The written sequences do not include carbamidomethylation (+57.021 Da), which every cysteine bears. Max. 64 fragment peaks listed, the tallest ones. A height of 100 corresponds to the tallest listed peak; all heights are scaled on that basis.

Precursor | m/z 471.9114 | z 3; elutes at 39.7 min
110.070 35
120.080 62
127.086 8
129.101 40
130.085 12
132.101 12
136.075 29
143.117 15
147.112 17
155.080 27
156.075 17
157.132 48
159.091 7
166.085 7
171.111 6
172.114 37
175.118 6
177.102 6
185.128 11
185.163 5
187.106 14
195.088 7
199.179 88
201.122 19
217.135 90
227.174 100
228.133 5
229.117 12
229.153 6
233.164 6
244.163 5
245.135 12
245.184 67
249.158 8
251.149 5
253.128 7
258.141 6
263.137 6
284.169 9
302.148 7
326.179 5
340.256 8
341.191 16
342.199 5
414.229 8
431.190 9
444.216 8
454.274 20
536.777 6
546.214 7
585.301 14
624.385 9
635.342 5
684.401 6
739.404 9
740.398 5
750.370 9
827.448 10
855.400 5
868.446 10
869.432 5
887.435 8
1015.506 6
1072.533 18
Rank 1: MIPGFEDGILGHK
Probability: 0.99
Competing matches: none close
Modified residues: none; Molecular formula: C64H100N16O18S; Calculated mass: 1412.7122 Da; Share of listed intensity explained: 36%; Backbone bonds with an ion: 10 of 12; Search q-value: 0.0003; Observed mass: 1412.712 Da; Order not fixed by the main ion series: M1-I2, G8-I9
Fragment assignments: {"110.07": "Imm-H", "120.08": "Imm-F", "129.10": "y1-H2O", "130.09": "y1-NH3", "147.11": "y1", "217.14": "a2", "284.17": "y2", "302.15": "int PGF", "341.19": "y3", "431.19": "int PGFE", "454.27": "y4", "536.78": "y10 2+", "546.21": "int PGFED", "585.30": "y11 2+", "624.39": "y6", "739.40": "y7", "868.45": "y8", "1015.51": "y9", "1072.53": "y10"}

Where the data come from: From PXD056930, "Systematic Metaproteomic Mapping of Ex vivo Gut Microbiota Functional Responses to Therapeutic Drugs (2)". Sample conditions: organism: human gut metagenome; material: feces (ex vivo cultured gut microbiota). Proteolysis was carried out with trypsin. These are HCD spectra acquired on Orbitrap Exploris 480.